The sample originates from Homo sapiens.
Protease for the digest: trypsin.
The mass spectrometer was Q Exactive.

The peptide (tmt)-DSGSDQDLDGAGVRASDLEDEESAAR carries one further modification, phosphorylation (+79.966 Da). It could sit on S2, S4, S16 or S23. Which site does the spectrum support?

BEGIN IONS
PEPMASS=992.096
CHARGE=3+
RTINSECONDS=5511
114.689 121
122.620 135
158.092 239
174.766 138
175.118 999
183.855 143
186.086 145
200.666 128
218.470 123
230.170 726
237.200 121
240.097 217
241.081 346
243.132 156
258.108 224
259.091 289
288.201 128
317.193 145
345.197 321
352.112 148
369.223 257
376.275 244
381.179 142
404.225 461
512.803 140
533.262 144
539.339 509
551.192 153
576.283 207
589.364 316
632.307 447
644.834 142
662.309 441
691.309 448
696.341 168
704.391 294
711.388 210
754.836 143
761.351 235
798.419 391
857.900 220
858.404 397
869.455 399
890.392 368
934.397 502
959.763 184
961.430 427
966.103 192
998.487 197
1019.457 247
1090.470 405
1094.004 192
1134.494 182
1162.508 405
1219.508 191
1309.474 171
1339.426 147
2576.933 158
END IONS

With the modification on S16 there is a fit to y4 at 404.225, y6 at 662.309 and y9 at 1019.457; with it on S23 there is not. Take b5 at 691.309, b7 at 934.397 and b9 at 1162.508: this evidence fits S16 and not S4. Checked against b5 at 691.309, b7 at 934.397 and b9 at 1162.508: S16 fits, no fit for S2. The modification sits at S16, so the peptide is (tmt)-DSGSDQDLDGAGVRAS(ph)DLEDEESAAR.

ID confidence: 0.99
Annotated peaks: y1-NH3 (158.092) | y1 (175.118) | internal GAG (186.086) | intact tag (230.170) | y3 (317.193) | b1 (345.197) | y4 (404.225) | y5 (533.262) | b4 (576.283) | y6 (662.309) | b5 (691.309) | y17-H3PO4 2+ (857.900) | y17-H3PO4 2+ 13C (858.404) | b7 (934.397) | y9 (1019.457) | b19-H2O 2+ (1090.470) | y10 (1134.494) | b9 (1162.508)